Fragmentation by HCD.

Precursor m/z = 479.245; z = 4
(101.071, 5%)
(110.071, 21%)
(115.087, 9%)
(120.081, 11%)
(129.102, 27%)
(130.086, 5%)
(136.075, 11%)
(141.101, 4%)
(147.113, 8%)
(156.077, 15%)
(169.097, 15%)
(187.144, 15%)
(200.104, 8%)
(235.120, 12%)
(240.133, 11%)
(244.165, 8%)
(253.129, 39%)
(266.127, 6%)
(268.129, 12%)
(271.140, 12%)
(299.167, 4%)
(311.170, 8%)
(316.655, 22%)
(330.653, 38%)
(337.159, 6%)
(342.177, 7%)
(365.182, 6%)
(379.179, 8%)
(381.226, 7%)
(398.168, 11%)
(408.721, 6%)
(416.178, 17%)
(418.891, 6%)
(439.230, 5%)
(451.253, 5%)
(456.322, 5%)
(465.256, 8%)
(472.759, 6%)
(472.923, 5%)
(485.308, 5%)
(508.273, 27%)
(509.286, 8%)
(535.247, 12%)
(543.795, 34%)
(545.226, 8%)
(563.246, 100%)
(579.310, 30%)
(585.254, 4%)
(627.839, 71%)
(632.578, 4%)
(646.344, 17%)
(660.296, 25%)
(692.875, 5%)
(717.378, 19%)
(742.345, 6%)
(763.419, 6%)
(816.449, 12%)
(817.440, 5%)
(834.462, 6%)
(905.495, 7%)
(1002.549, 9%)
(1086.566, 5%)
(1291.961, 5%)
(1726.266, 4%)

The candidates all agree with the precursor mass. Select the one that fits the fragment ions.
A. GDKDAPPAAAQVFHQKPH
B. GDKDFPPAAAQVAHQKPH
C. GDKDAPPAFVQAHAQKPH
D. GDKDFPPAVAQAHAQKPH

Answer: B
Totals of matched b and y ions: 6 for A, 21 for B, 7 for C and 16 for D.

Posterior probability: 0.99
Peak assignments: 101.071 [Q immonium], 110.071 [H immonium], 120.081 [F immonium], 141.101 [internal-PA-CO], 156.077 [y1], 169.097 [internal-PA], 200.104 [internal-AQ], 235.120 [y2-H2O], 240.133 [internal-PAA], 253.129 [y2], 266.127 [internal-HQ], 271.140 [internal-AAQ], 311.170 [internal-PAAA], 330.653 [b6(2+)], 337.159 [internal-AHQ], 342.177 [internal-AAAQ], 379.179 [b7(2+)], 381.226 [y3], 398.168 [b4-H2O], 408.721 [y7(2+)], 416.178 [b4], 418.891 [y12(3+)], 439.230 [internal-PAAAQ], 451.253 [y13(3+)], 465.256 [internal-AHQK], 472.759 [y8(2+)], 508.273 [y9(2+)], 509.286 [y4], 535.247 [a5], 543.795 [y10(2+)], 545.226 [b5-H2O], 563.246 [b5], 579.310 [y11(2+)], 627.839 [y12(2+)], 646.344 [y5], 660.296 [b6], 717.378 [y6], 816.449 [y7], 1086.566 [y10]